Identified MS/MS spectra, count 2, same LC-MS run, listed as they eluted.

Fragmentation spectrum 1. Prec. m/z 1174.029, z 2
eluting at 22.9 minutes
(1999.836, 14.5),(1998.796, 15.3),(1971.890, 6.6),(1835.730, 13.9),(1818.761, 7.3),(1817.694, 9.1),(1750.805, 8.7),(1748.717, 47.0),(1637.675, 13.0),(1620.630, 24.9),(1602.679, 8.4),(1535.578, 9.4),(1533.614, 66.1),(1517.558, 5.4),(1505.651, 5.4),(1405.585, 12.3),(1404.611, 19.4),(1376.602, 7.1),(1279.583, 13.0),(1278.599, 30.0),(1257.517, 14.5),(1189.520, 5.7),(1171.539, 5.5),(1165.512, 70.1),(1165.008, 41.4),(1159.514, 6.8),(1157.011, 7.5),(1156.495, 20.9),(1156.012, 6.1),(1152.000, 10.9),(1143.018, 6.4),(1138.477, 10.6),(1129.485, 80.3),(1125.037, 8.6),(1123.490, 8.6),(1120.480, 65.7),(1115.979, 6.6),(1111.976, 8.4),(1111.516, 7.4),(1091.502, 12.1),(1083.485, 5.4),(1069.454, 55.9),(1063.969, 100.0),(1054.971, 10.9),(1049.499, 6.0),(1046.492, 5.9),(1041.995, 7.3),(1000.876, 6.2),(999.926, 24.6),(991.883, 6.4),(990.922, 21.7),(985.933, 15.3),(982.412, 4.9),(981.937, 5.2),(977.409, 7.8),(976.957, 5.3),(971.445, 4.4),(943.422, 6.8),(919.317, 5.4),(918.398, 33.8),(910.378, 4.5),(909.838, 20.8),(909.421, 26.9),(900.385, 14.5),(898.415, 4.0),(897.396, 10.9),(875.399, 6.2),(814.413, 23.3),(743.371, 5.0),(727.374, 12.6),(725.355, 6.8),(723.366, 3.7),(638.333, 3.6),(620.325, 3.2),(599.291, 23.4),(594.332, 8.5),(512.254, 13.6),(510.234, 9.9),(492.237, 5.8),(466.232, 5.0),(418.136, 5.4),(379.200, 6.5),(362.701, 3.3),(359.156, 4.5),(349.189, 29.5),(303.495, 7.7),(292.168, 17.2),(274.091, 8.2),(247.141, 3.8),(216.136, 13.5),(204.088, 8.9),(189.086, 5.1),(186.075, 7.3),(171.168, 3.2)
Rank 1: TSSTSYNRGDSTFESKSYKMA
How sure: 99%
Other candidates: none close
Ions assigned:
* 1063.969 = b19++
* 1129.485 = b20++
* 1165.512 = precursor-NH3++
* 1533.614 = b14
* 1120.480 = b20-H2O++
* 1069.454 = b10
* 1165.008 = precursor-H2O++
* 918.398 = b17++
* 1278.599 = y11
* 349.189 = y3
* 999.926 = b18++
* 599.291 = y5
* 814.413 = y7
* 990.922 = b18-H2O++
* 1156.495 = b11
* 1404.611 = b13
* 985.933 = y17++
* 1257.517 = b12
* 512.254 = y4
* 727.374 = y6
* 897.396 = b8
* 1054.971 = b19-H2O++
* 1138.477 = b11-H2O
* 510.234 = int. SYKM
* 1123.490 = y20++
* 1602.679 = b15-H2O
* 977.409 = y17-NH3++
* 1818.761 = b17-NH3
* 1376.602 = y12-NH3
* 976.957 = y17-H2O++
* 189.086 = b2
* 359.156 = b4-H2O

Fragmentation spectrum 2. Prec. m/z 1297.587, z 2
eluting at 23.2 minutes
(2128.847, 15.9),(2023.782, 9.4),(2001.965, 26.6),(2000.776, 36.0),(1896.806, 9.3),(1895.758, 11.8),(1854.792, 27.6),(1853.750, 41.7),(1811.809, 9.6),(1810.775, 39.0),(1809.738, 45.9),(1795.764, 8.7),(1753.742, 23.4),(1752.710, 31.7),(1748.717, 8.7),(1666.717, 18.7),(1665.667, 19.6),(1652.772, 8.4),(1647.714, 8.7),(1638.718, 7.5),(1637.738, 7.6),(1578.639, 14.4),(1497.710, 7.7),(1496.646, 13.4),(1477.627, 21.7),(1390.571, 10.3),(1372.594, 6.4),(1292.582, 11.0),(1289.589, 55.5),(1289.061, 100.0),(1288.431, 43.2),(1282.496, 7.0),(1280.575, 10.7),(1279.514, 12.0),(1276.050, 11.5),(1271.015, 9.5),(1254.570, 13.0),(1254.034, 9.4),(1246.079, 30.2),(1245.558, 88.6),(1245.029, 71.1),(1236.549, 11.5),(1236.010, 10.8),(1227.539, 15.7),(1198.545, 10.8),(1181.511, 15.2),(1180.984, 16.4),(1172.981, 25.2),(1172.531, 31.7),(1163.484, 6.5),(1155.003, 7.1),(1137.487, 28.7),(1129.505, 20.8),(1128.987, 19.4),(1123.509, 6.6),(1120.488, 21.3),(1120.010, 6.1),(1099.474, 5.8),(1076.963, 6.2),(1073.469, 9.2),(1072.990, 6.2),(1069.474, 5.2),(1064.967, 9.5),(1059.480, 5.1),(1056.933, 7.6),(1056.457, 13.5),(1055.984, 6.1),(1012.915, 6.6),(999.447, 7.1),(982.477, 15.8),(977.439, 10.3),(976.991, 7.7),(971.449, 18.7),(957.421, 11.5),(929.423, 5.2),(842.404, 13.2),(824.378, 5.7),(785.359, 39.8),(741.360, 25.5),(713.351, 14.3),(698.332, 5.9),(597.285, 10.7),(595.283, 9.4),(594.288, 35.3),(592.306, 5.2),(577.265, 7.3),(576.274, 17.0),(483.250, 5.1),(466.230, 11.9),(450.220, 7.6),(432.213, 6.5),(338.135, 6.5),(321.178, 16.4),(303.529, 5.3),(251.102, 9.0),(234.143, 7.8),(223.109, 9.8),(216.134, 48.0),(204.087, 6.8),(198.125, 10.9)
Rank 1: SYSKQFTSSTSYNRGDSTFESKS
How sure: 99%
Other candidates: none close
Ions assigned:
* 1289.061 = precursor-NH3++
* 1245.558 = y22-NH3++
* 216.134 = y2-H2O
* 785.359 = y7
* 594.288 = b5
* 1172.531 = y21++
* 1137.487 = b20++
* 741.360 = b6
* 1477.627 = y13
* 1120.488 = y20-NH3++
* 1128.987 = b20-NH3++
* 576.274 = b5-H2O
* 321.178 = y3
* 1227.539 = y11
* 1056.457 = y19-NH3++
* 842.404 = b7
* 466.230 = b4
* 1236.549 = b22-NH3++
* 957.421 = y9
* 597.285 = y5
* 223.109 = a2
* 1064.967 = y19++
* 1896.806 = b17
* 251.102 = b2
* 1647.714 = y15-H2O
* 234.143 = y2
* 1637.738 = b14
* 450.220 = y4
* 577.265 = b5-NH3
* 999.447 = b18++
* 338.135 = b3
* 432.213 = y4-H2O
* 1372.594 = y12-H2O
* 1072.990 = b19++
* 1055.984 = y19-H2O++
* 1120.010 = y20-H2O++
* 698.332 = y6
* 824.378 = b7-H2O
* 929.423 = b8

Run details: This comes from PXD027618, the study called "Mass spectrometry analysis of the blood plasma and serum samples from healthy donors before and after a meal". Sampled organism(s): Homo sapiens. Experimental condition: material: blood serum; clinical group: healthy; extract: endogenous peptides (below 10 kDa ultrafiltrate, C18 desalted). The peptides under study were measured in the absence of a protease digestion step. The instrument used was Q Exactive HF.